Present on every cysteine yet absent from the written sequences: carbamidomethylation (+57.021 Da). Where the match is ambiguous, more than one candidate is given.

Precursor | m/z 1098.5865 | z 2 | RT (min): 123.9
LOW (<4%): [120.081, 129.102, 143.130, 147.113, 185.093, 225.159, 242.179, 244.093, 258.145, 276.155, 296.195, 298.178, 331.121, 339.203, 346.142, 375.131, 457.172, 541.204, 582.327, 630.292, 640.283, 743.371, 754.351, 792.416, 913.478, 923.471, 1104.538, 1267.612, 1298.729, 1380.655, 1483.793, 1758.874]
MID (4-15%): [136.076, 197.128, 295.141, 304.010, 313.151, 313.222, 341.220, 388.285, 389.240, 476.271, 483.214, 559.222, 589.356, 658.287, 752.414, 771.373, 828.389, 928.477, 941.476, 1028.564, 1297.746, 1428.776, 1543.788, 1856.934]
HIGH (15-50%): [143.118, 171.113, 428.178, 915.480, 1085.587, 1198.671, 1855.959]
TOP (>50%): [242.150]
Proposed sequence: AVAVPSQDMVLGLYYLSLEK (99%)
Modified residues: none | Formula: C101H162N22O30S | Precursor mass error: +1.7 ppm | Explained intensity: 79% | Backbone bonds with an ion: 15 of 19 | Protein: Multifunctional fusion protein (rpoB, A0ABN0B7Z4) | Species: Helicobacter cinaedi | Observed mass: 2195.158 Da | Stretches of unproven order: A1-V2, P5-D8
Matched peaks:
mz,ion
242.150,b3
171.113,b2
1085.587,y9
1198.671,y10
143.118,a2
428.178,internal PSQD
1855.959,y16
915.480,y7
476.271,y4
313.222,a4
559.222,internal PSQDM
1297.746,y11
658.287,internal PSQDMV
197.128,internal VP
752.414,y6
313.151,internal PSQ
295.141,internal PSQ-H2O
1428.776,y12
589.356,y5
341.220,b4
1028.564,y8
136.076,Y immonium
389.240,y3
928.477,y16++
258.145,y2-H2O
147.113,y1
185.093,internal PS
244.093,internal QD
276.155,y2
375.131,internal QDM
129.102,y1-H2O
346.142,internal DMV

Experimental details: Sample origin: Helicobacter cinaedi CCUG 18818 = ATCC BAA-847. Sample conditions: strain: ATCC BAA-847. Digestion enzyme: trypsin. Data were collected on Q Exactive HF.